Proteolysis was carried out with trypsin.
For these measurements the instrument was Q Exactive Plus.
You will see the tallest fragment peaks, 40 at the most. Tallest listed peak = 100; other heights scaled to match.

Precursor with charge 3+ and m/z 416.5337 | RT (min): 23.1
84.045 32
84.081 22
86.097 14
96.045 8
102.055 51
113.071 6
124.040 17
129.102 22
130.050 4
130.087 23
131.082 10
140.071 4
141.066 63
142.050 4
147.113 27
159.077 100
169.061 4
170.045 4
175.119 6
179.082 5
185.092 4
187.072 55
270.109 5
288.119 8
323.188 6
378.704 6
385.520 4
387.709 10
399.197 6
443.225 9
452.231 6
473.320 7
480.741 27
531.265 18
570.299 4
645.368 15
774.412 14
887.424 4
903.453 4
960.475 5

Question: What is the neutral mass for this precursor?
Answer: 1246.579 Da, found by subtracting 1.00728 from the m/z and multiplying the difference by 3.

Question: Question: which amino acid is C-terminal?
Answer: K, that is, lysine.

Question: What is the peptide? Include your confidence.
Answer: GETGEQ[+0.9840]GDRGIK
Confidence: very strong, 99%

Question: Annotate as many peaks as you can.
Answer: 159.077 is a2, 187.072 is b2, 102.055 is immonium E, 84.045 is immonium E-H2O, 480.741 is y9(2+), 147.113 is y1, 130.087 is y1-NH3, 84.081 is immonium K-NH3, 129.102 is y1-H2O, 531.265 is y10(2+), 645.368 is y6, 86.097 is immonium L/I, 774.412 is y7, 387.709 is y7(2+), 443.225 is y8-H2O(2+), 288.119 is b3, 473.320 is y4, 378.704 is y7-H2O(2+), 323.188 is y6(2+), 452.231 is y8(2+), 960.475 is y9, 270.109 is b3-H2O, 903.453 is y8, 169.061 is b2-H2O

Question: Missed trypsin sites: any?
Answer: 1 skipped, after R9.